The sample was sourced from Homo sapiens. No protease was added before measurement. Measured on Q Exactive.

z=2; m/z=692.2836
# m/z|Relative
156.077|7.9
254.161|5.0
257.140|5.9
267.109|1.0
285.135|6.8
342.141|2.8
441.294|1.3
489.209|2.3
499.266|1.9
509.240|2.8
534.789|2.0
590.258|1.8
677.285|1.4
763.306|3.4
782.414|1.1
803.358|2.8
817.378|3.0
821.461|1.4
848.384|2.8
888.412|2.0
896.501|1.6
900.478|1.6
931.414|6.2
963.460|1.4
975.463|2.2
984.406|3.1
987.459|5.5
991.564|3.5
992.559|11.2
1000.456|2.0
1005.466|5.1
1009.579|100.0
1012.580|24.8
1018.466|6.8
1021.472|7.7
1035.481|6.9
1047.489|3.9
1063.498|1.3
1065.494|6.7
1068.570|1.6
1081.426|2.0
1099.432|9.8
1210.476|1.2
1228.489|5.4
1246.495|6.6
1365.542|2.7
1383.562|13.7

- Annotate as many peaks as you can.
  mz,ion
156.077,y1
342.141,y3
489.209,y4
590.258,y5
677.285,y6
984.406,y9
1246.495,y11
285.135,b2
1228.489,b11
267.109,y2-18
1210.476,b11-18
257.140,a2
1383.562,precursor

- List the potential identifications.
  HFDGSYSTFGEH
How sure: 0.99
Next best: none

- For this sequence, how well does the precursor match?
  Error in ppm: -0.1 (calculated m/z 692.2836).

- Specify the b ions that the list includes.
  b2 and b11.